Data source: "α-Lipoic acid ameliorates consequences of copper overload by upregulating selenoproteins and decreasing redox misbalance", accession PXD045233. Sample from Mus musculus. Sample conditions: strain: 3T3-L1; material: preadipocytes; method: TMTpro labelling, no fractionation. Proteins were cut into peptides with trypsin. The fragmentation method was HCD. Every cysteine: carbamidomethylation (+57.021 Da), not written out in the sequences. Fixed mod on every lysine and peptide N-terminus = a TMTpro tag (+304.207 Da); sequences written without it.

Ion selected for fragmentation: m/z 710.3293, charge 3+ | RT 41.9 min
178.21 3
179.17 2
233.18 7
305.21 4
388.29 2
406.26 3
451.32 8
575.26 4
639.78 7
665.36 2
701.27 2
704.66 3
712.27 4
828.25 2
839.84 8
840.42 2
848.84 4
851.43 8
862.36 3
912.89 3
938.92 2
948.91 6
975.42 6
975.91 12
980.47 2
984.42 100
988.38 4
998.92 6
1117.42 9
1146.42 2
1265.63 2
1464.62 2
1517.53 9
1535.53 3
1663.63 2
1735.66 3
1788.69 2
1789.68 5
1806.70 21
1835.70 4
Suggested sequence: TCVADESAENCDK with a sodium ion in place of a proton (+21.982 Da) (unlocalised)
Assignment confidence: 90%
Alternatives: none
Protein's organism: Homo sapiens; Observed mass: 2127.966 Da
Assignments:
305.21  whole tag
406.26  b1
451.32  y1
575.26  y7++
639.78  y8++
665.36  b3
704.66  parent-NH3+++
840.42  y4
851.43  b5
862.36  y12++
980.47  b6
1464.62  y10